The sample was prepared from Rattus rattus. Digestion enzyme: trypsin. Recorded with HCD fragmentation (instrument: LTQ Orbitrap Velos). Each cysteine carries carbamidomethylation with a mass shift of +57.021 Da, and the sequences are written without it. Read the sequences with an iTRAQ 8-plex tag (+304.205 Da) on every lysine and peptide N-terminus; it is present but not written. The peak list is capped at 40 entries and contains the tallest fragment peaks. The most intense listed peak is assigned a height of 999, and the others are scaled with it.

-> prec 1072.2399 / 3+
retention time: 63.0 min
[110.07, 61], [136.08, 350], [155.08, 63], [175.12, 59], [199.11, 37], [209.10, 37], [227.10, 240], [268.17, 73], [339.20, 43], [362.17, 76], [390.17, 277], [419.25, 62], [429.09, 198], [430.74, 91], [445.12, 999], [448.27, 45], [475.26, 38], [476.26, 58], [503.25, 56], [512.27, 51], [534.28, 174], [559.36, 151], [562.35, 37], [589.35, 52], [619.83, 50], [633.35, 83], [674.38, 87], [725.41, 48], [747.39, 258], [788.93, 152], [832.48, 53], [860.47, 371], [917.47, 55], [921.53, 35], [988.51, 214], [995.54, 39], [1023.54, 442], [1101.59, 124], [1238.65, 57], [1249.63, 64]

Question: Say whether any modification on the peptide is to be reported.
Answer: No, there is none to report.

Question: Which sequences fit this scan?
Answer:
1. NDVNIYPEYILPGIAHLAQDDATIVR - 0.99

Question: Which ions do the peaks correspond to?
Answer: imm H 110.07 | imm Y 136.08 | PG internal 155.08 | y1 175.12 | PE-28 internal 199.11 | AH internal 209.10 | PE internal 227.10 | LPG internal 268.17 | PGIA internal 339.20 | YPE internal 390.17 | b1 419.25 | PGIAH internal 476.26 | IYPE internal 503.25 | b2 534.28 | y5 559.36 | PGIAHL internal 589.35 | y11(2+) 619.83 | b3 633.35 | y6 674.38 | b4 747.39 | y15(2+) 788.93 | a5 832.48 | b5 860.47 | y8 917.47 | y9 988.51 | a6 995.54 | b6 1023.54 | y10 1101.59 | y11 1238.65 | b8 1249.63

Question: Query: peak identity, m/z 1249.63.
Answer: m/z 1249.63 is labelled b8, which refers to the first 8 residues (NDVNIYPE), charge 1+.

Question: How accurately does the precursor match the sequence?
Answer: Calculated m/z: 1072.2398; error: +0.1 ppm.